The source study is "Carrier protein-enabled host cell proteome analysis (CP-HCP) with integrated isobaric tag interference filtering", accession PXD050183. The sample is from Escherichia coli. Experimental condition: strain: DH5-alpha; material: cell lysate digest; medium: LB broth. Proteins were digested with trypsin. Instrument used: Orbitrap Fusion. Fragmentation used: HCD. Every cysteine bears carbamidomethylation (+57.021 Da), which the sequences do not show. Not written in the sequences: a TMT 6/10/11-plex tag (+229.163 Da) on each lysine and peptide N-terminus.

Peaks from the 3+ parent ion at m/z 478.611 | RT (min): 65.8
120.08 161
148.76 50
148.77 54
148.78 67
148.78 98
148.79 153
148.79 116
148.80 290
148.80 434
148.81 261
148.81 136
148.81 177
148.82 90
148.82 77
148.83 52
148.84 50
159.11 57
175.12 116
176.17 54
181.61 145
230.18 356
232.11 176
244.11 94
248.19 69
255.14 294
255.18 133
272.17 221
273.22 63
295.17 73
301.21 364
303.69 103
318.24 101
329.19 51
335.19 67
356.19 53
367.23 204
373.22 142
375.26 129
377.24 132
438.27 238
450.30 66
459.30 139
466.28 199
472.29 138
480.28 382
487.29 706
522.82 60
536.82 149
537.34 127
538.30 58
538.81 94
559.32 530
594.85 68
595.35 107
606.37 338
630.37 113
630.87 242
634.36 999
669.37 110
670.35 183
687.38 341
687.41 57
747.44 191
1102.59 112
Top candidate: AWFIQSVTPR
Posterior probability: 99%
Runners-up: none in contention
Intensity explained: 32%; Backbone bonds with an ion: 7 of 9; From protein: Uncharacterized tRNA/rRNA methyltransferase YfiF (yfiF, P0AGJ6); Position in protein: 130-139; Precursor neutral mass: 1432.811 Da; Order not shown by the fragments: A1-F3
Matched peaks:
m/z 120.08: immonium F
m/z 175.12: y1
m/z 255.14: y2-NH3
m/z 272.17: y2
m/z 335.19: y6-H2O²⁺
m/z 356.19: y3-NH3
m/z 373.22: y3
m/z 472.29: y4
m/z 559.32: y5
m/z 634.36: b3
m/z 669.37: y6-H2O
m/z 670.35: y6-NH3
m/z 687.38: y6
m/z 747.44: b4